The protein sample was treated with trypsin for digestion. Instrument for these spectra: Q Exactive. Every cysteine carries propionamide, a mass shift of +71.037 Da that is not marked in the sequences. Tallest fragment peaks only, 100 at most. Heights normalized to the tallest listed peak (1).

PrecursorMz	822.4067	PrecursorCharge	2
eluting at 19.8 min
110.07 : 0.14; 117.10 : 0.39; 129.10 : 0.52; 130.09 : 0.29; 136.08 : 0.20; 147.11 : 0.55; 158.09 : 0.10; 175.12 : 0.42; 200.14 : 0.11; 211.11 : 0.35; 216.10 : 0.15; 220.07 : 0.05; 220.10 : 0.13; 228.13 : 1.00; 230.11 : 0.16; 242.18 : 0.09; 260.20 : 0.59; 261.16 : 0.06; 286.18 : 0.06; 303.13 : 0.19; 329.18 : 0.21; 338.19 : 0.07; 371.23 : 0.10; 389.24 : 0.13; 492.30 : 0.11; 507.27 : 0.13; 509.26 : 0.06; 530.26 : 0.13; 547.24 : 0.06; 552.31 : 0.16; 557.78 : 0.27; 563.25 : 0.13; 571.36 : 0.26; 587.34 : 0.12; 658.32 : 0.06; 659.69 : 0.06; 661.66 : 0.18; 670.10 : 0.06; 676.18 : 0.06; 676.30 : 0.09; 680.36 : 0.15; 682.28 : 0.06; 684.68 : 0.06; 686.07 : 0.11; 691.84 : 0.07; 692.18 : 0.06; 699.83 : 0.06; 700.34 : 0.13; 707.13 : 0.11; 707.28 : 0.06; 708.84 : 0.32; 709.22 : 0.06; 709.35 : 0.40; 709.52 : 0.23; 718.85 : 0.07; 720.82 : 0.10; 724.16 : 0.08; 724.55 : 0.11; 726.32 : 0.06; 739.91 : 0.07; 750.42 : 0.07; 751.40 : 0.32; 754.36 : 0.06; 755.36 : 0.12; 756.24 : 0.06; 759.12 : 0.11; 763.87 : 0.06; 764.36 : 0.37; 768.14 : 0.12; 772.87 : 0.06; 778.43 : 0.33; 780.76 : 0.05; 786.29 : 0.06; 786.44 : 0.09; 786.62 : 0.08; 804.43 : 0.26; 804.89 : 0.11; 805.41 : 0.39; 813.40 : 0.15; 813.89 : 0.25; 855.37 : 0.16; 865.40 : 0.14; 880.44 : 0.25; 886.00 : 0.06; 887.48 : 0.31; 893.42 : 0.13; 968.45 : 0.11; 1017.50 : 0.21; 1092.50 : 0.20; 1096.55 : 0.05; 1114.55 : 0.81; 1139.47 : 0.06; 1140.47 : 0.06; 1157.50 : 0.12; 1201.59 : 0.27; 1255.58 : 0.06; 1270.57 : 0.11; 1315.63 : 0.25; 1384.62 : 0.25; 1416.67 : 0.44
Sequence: VQTNSPHEAQYEIK (low); or VQTNSPHEAQYELK (low)
The I/L forms fit the peaks equally well.
Neutral mass: 1642.799 Da
Fragment matches for the first candidate:
ion	m/z
y1	147.11
y2	260.20
y3	389.24
y4	552.31
y5	680.36
y6	751.40
y7	880.44
y8	1017.50
y8++	509.26
y9	1114.55
y9++	557.78
y10	1201.59
y11	1315.63
y11++	658.32
y12	1416.67
y12++	708.84
y13++	772.87
b2	228.13
b3	329.18
b5	530.26
b7	764.36
b8	893.42
b10	1092.50
b11	1255.58
b12	1384.62
y1-H2O	129.10
y1-NH3	130.09
y2-H2O	242.18
y3-H2O	371.23
y9-H2O	1096.55
y12-H2O++	699.83
y12-NH3++	700.34
y13-H2O++	763.87
b2-NH3	211.11
a2	200.14
precursor-H2O++	813.40
precursor-NH3++	813.89
int TN	216.10
int QT	230.11
int TNS	303.13
int PHEAQY	726.32
imm(H)	110.07
imm(Y)	136.08
y12++ isotope	709.35